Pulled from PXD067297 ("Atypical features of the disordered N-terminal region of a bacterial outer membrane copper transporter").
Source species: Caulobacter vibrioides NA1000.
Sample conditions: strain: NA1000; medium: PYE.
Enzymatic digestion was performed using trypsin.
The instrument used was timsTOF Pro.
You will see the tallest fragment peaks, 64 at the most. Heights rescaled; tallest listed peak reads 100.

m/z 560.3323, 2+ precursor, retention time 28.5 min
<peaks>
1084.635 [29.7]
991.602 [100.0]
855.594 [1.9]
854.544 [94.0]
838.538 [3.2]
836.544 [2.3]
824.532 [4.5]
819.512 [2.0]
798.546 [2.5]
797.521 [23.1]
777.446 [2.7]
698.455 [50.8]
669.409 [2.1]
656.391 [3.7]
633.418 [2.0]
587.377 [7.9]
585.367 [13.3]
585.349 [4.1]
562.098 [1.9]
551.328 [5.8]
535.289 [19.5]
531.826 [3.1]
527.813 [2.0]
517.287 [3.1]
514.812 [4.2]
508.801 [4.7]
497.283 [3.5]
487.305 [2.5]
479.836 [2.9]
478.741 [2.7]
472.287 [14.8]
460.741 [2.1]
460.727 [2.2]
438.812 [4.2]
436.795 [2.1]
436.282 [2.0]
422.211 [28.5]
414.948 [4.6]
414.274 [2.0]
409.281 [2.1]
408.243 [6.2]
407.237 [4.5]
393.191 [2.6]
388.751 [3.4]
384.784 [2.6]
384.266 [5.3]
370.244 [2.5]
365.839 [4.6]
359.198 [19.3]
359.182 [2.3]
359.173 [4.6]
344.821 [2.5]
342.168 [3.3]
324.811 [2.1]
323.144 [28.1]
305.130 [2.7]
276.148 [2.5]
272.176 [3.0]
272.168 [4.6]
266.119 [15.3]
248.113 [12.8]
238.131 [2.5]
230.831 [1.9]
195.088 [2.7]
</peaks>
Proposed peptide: GAHGVLILSPR (0.99)
Modifications: none; Theoretical neutral mass: 1118.6560 Da; Bonds covered: 9 of 10; Protein match: phosphoserine transaminase (CCNA_03323, A0A0H3CCZ2); Residues: 201-211; Taxon: Caulobacter vibrioides; Measured neutral mass: 1118.650 Da; Termini: one end was not made by the enzyme
Matched peaks: 195.088 int(HG), 238.131 a3, 248.113 b3-H2O, 266.119 b3, 272.168 y2, 305.130 b4-H2O, 323.144 b4, 359.198 y3, 407.237 int(HGVL), 422.211 b5, 472.287 y4, 487.305 y9-H2O++, 517.287 b6-H2O, 531.826 y10++, 535.289 b6, 551.328 precursor-H2O++, 585.367 y5, 698.455 y6, 797.521 y7, 836.544 y8-H2O, 854.544 y8, 991.602 y9